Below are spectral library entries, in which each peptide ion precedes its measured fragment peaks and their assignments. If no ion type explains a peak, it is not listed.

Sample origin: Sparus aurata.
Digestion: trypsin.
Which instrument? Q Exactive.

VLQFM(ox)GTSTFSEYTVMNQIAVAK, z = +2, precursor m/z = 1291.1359
1946.951(320) <y18>
1453.732(900) <y13>
1237.662(427) <y11>
1074.592(381) <y10>
874.480(490) <y8>
743.440(455) <y7>
501.340(410) <y5>
488.286(540) <b4>
388.254(999) <y4>
341.218(932) <b3>
242.149(485) <AVA internal>
218.149(306) <y2>
213.160(322) <b2>
185.165(347) <a2>
Confidence in the match: firm, 99%

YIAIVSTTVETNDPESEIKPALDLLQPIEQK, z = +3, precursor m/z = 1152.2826
2048.124(223) <y18>
1497.780(95) <y27++>
1493.877(135) <y13 13C>
1492.878(110) <y13>
1448.248(117) <y26++>
1364.785(516) <y12>
1354.210(116) <y24++>
1254.140(117) <y22++>
1189.628(73) <y21++>
1146.602(84) <precursor-NH3+++>
1024.566(253) <y18++>
968.575(146) <y8>
855.489(132) <y7>
742.404(156) <y6>
725.383(97) <y6-NH3>
614.351(789) <y5>
560.343(119) <b5>
556.260(73) <PESEI internal>
468.247(66) <QPIE internal>
461.276(198) <b4>
433.280(298) <a4>
404.212(69) <y3>
397.281(105) <IAIV internal>
386.204(138) <y3-H2O>
371.192(142) <IEQ internal>
348.192(999) <b3>
314.134(61) <PES internal>
284.197(92) <AIV internal>
277.155(610) <b2>
275.171(109) <y2>
258.144(87) <y2-NH3>
249.160(549) <a2>
Confidence in the match: firm, 99%

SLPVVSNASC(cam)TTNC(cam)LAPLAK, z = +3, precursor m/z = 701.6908
1088.572(82) <y10>
988.533(78) <y9 13C>
987.524(76) <y9>
886.477(312) <y8>
869.446(75) <y8-NH3>
772.436(204) <y7>
612.407(263) <y6>
568.306(119) <PVVSNA internal>
499.325(359) <y5>
497.270(137) <PVVSN internal>
428.286(999) <y4>
379.233(45) <b4-H2O>
331.233(62) <y3>
298.175(59) <b3>
296.196(170) <PVV internal>
282.181(103) <LAP internal>
275.080(64) <NC(cam) internal>
218.149(308) <y2>
216.098(60) <TN internal>
211.143(98) <LP internal>
202.082(59) <SN internal>
201.123(157) <b2>
197.128(442) <PV internal>
183.149(72) <LP-CO internal>
173.128(564) <a2>
169.133(354) <PV-CO internal>
147.112(107) <y1>
Confidence in the match: firm, 99%